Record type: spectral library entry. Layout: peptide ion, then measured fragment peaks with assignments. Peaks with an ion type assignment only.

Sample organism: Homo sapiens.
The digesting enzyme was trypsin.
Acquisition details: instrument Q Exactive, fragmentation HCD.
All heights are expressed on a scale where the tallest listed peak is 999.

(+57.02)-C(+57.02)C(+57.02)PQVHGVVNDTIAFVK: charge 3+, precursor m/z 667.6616
101.071|243 = imm. Q;
110.072|513 = imm. H;
120.081|999 = imm. F;
129.103|455 = y1-H2O;
130.087|307 = y1-NH3;
147.113|501 = y1;
190.065|437 = a1;
226.119|310 = int(PQ);
246.182|187 = y2;
325.189|141 = int(PQV);
350.096|179 = a2;
378.090|189 = b2;
393.249|141 = y3;
464.288|122 = y4;
812.446|172 = y15²⁺;
812.950|226 = y15²⁺ M+1;
907.495|131 = y8;
1006.560|104 = y9;
1162.647|104 = y11
Conf.: 0.90